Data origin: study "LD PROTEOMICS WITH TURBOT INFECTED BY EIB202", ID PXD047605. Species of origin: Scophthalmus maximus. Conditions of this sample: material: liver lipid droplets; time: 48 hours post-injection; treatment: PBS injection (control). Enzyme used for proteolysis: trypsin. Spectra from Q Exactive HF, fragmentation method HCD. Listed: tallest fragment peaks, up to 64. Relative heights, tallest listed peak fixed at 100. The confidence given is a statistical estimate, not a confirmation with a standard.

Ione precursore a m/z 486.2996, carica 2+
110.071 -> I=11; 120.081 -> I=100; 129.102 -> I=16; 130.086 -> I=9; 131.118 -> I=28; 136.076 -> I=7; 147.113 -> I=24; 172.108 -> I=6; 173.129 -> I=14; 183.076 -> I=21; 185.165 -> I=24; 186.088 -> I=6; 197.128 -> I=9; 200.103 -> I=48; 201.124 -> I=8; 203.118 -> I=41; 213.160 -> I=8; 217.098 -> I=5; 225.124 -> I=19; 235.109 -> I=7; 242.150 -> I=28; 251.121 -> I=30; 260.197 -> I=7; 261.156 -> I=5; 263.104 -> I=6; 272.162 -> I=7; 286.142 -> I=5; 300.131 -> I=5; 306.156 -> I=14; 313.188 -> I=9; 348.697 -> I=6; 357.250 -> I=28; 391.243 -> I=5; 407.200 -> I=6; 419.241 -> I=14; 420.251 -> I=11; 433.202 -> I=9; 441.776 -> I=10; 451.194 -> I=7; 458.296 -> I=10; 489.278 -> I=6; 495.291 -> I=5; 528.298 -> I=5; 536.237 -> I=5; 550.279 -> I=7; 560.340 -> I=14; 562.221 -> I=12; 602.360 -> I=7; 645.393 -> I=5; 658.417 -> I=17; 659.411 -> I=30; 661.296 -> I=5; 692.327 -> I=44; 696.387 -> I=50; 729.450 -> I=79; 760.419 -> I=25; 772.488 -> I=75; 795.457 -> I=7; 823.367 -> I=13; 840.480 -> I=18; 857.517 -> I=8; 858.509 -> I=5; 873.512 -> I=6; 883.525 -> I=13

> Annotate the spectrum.
147.113	y1
260.197	y2
560.340	y5
659.411	y6
772.488	y7
200.103	b2
313.188	b3
129.102	y1-H2O
130.086	y1-NH3
272.162	y5-NH3++
883.525	y8-NH3
441.776	y8-H2O++
183.076	b2-NH3
172.108	a2

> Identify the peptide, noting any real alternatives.
AQLVNSVLK
Match confidence: high
Likely interfering peptide: FDGGGQVVPAHIMK/3 at m/z 485.92, with b2 263.104, y4 528.298, b7 661.296, y6 696.387, y7 795.457